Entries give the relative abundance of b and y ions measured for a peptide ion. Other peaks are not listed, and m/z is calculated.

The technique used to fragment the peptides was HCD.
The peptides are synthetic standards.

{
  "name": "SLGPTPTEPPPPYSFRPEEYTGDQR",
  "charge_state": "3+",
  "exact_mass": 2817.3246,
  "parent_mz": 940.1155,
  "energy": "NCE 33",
  "mz_array": [175.1190, 201.1234, 238.1166, 258.1448, 303.1775, 355.1976, 553.2980, 699.3259, 739.3369, 868.3795, 872.8999, 880.4411, 921.4263, 969.9527, 1094.4749, 1133.5242, 1232.5745, 1250.5760],
  "intensity_array": [102, 15, 41, 19, 999, 128, 60, 17, 38, 41, 46, 42, 72, 630, 59, 250, 59, 17],
  "label": ["y1", "b2", "y4^2+", "b3", "y2", "b4", "b6", "y11^2+", "y6", "y7", "y14^2+", "b9", "y15^2+", "y16^2+", "y9", "y19^2+", "y21^2+", "y10"]
}

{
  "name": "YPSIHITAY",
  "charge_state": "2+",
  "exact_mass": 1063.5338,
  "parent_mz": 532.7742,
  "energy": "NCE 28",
  "mz_array": [182.0812, 253.1183, 261.1234, 299.6528, 348.1554, 354.1660, 356.1949, 402.7162, 406.7187, 442.2372, 451.2425, 461.2395, 467.2500, 598.2984, 604.3090, 711.3824, 717.3930, 804.4250, 812.4301, 883.4672, 901.4778],
  "intensity_array": [682, 430, 174, 26, 29, 109, 55, 6, 251, 324, 999, 20, 35, 188, 77, 182, 24, 233, 157, 199, 325],
  "label": ["y1", "y2", "b2", "b5^2+", "b3", "y3", "b6^2+", "y7^2+", "b7^2+", "b8^2+", "y8^2+", "b4", "y4", "b5", "y5", "b6", "y6", "y7", "b7", "b8", "y8"]
}

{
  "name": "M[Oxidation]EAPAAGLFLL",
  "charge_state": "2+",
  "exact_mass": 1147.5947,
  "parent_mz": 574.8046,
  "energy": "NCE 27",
  "mz_array": [132.1019, 245.1860, 277.0853, 348.1224, 392.2544, 516.2123, 587.2494, 644.2708, 757.3549, 801.4869, 904.4233, 1017.5074],
  "intensity_array": [64, 390, 54, 104, 36, 32, 47, 318, 999, 23, 761, 55],
  "label": ["y1", "y2", "b2", "b3", "y3", "b5", "b6", "b7", "b8", "y8", "b9", "b10"]
}

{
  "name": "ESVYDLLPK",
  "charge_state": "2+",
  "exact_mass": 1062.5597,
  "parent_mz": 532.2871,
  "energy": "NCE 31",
  "mz_array": [147.1128, 217.0819, 244.1656, 316.1503, 357.2496, 374.7156, 424.2498, 470.3337, 585.3607, 707.3246, 748.4240, 847.4924, 934.5244],
  "intensity_array": [74, 69, 999, 12, 152, 63, 22, 165, 442, 3, 711, 144, 46],
  "label": ["y1", "b2", "y2", "b3", "y3", "y6^2+", "y7^2+", "y4", "y5", "b6", "y6", "y7", "y8"]
}

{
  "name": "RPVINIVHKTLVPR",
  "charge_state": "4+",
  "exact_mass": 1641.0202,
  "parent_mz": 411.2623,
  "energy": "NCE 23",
  "mz_array": [136.5895, 175.1190, 186.1237, 233.6604, 254.1611, 272.1717, 284.1801, 290.6819, 293.1896, 317.2029, 347.2239, 353.2258, 353.2296, 354.8976, 357.2371, 371.2401, 386.9084, 392.9119, 424.6031, 425.7665, 430.6066, 457.6259, 463.6294, 466.3136, 475.3007, 484.3242, 495.9803, 529.3351, 531.8428, 579.8589, 580.3566, 585.3719, 588.8642, 636.4009, 645.4062, 685.9352, 693.4406, 713.4669, 792.5090, 850.5258, 949.5942],
  "intensity_array": [13, 79, 7, 9, 123, 487, 22, 104, 11, 69, 53, 999, 999, 54, 33, 132, 23, 122, 28, 628, 33, 39, 11, 324, 785, 78, 16, 54, 374, 51, 554, 141, 879, 29, 39, 14, 110, 112, 15, 36, 16],
  "label": ["y2^2+", "y1", "y3^2+", "b4^2+", "b2", "y2", "y7^3+", "b5^2+", "y5^2+", "y8^3+", "b6^2+", "b9^3+", "b3", "y9^3+", "y6^2+", "y3", "b10^3+", "y10^3+", "b11^3+", "y7^2+", "y11^3+", "b12^3+", "y12^3+", "b4", "y8^2+", "y4", "y13^3+", "b9^2+", "y9^2+", "b10^2+", "b5", "y5", "y10^2+", "b11^2+", "y11^2+", "b12^2+", "b6", "y6", "b7", "y7", "y8"]
}

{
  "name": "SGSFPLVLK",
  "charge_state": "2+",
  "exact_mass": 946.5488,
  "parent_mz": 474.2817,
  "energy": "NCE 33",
  "mz_array": [145.0608, 147.1128, 232.0928, 260.1969, 285.2047, 358.7389, 359.2653, 379.1612, 472.3493, 569.4021, 716.4705, 803.5026, 860.5240],
  "intensity_array": [243, 144, 224, 231, 169, 19, 188, 8, 69, 999, 137, 94, 54],
  "label": ["b2", "y1", "b3", "y2", "y5^2+", "y6^2+", "y3", "b4", "y4", "y5", "y6", "y7", "y8"]
}

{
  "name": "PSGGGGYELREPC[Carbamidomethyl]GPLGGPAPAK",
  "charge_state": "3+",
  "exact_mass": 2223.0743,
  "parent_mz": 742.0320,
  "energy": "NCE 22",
  "mz_array": [147.1128, 185.0921, 218.1499, 242.1135, 299.1350, 315.2027, 356.1565, 404.2398, 413.1779, 432.7505, 487.7382, 512.7659, 540.3140, 552.2595, 561.2922, 576.2413, 597.3355, 600.7858, 625.8135, 680.8011, 703.8641, 705.2839, 709.3119, 760.4061, 807.4723, 814.3803, 818.3679, 824.9274, 842.8911, 864.4938, 871.4017, 906.4591, 934.9698, 955.4467, 963.4805, 991.9913, 1020.5020, 1039.4917, 1064.0181, 1103.5116, 1121.5771],
  "intensity_array": [74, 702, 27, 125, 132, 341, 71, 70, 61, 25, 42, 23, 39, 174, 203, 75, 113, 31, 38, 108, 162, 194, 104, 500, 58, 113, 35, 250, 50, 67, 73, 147, 140, 223, 208, 160, 999, 55, 937, 48, 62],
  "label": ["y1", "b2", "y2", "b3", "b4", "y3", "b5", "y9^2+", "b6", "y10^2+", "b10^2+", "y11^2+", "y6", "b11^2+", "y12^2+", "b7", "y7", "b12^2+", "y13^2+", "b13^2+", "y14^2+", "b8", "b14^2+", "y15^2+", "y9", "b16^2+", "b9", "y16^2+", "b17^2+", "y10", "b18^2+", "y17^2+", "y18^2+", "b20^2+", "y19^2+", "y20^2+", "y21^2+", "b22^2+", "y22^2+", "b11", "y12"]
}

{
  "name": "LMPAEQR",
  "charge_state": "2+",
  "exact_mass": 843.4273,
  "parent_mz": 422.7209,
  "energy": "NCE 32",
  "mz_array": [175.1190, 245.1318, 300.6586, 303.1775, 366.1789, 432.2201, 503.2572, 600.3100, 731.3505],
  "intensity_array": [60, 51, 688, 189, 7, 148, 362, 999, 18],
  "label": ["y1", "b2", "y5^2+", "y2", "y6^2+", "y3", "y4", "y5", "y6"]
}

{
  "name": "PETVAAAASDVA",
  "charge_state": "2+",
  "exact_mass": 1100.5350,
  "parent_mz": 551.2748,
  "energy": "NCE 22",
  "mz_array": [189.1234, 391.1823, 427.2187, 462.2195, 498.2558, 569.2930, 640.3301, 711.3672, 913.4261],
  "intensity_array": [111, 79, 82, 155, 61, 532, 324, 159, 999],
  "label": ["y2", "y4", "b4", "y5", "b5", "b6", "b7", "b8", "b10"]
}

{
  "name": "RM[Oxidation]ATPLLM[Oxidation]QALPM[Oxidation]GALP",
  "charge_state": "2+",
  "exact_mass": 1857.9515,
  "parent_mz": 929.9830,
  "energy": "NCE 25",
  "mz_array": [116.0706, 229.1547, 375.1809, 473.7461, 476.2286, 537.7754, 573.2939, 601.3014, 629.8359, 678.3623, 686.3654, 714.3855, 751.8800, 780.3907, 799.4495, 815.9093, 872.4514, 913.4811, 946.4849, 1074.5435, 1145.5806, 1258.6647, 1383.7374, 1630.8114],
  "intensity_array": [31, 74, 9, 12, 150, 30, 185, 423, 97, 28, 65, 38, 72, 113, 83, 705, 623, 14, 57, 25, 103, 999, 17, 28],
  "label": ["y1", "y2", "b3", "b8^2+", "b4", "b9^2+", "b10^2+", "y6", "b11^2+", "b12^2+", "b6", "y7", "b13^2+", "b14^2+", "b7", "b15^2+", "b16^2+", "y9", "b8", "b9", "b10", "b11", "y13", "b15"]
}

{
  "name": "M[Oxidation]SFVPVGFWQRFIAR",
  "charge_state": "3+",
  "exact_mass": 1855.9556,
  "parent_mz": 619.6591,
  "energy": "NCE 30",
  "mz_array": [175.1190, 235.0747, 246.1561, 382.1431, 481.2115, 488.7774, 506.3085, 562.3116, 590.8223, 640.3566, 688.8829, 738.4172, 811.9514, 855.4673],
  "intensity_array": [22, 140, 3, 153, 24, 3, 3, 2, 40, 27, 999, 243, 197, 100],
  "label": ["y1", "b2", "y2", "b3", "b4", "y7^2+", "y4", "y8^2+", "y9^2+", "y10^2+", "y11^2+", "y12^2+", "y13^2+", "y14^2+"]
}

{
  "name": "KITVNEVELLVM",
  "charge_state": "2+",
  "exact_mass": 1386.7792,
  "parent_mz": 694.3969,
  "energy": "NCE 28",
  "mz_array": [150.0583, 242.1863, 249.1267, 343.2340, 362.2108, 392.7318, 442.3024, 457.2531, 475.2949, 513.7951, 556.3453, 570.3372, 619.8714, 685.3879, 784.4564, 913.4989, 1026.5830, 1139.6670, 1238.7355],
  "intensity_array": [270, 20, 702, 20, 30, 37, 57, 286, 15, 607, 61, 290, 45, 57, 75, 500, 999, 948, 89],
  "label": ["y1", "b2", "y2", "b3", "y3", "b7^2+", "b4", "b8^2+", "y4", "b9^2+", "b5", "b10^2+", "b11^2+", "b6", "b7", "b8", "b9", "b10", "b11"]
}

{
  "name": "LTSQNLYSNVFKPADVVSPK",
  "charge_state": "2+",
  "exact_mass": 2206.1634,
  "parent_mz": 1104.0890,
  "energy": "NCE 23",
  "mz_array": [147.1128, 244.1656, 331.1976, 430.2660, 529.3344, 544.2725, 644.3614, 657.3566, 775.9143, 812.4512, 820.4199, 832.4564, 889.4778, 907.4520, 938.9938, 940.5462, 953.5071, 982.5098, 997.0231, 1021.4949, 1031.0363, 1047.5470, 1087.6146, 1120.5634, 1267.6317, 1300.7260, 1387.7579, 1395.7267, 1492.7794, 1550.8213, 1663.9054, 1678.8435, 1777.9119, 1777.9484, 1876.9803, 1964.0123],
  "intensity_array": [33, 442, 401, 95, 465, 85, 46, 160, 38, 999, 141, 48, 169, 50, 23, 269, 70, 79, 290, 52, 34, 56, 451, 297, 146, 137, 307, 199, 20, 252, 47, 236, 72, 72, 142, 141],
  "label": ["y1", "y2", "y3", "y4", "y5", "b5", "y6", "b6", "y14^2+", "y8", "b7", "y15^2+", "y16^2+", "b8", "b17^2+", "y9", "y17^2+", "b18^2+", "y18^2+", "b9", "b19^2+", "y19^2+", "y10", "b10", "b11", "y12", "y13", "b12", "b13", "y14", "y15", "b15", "b16", "y16", "b17", "b18"]
}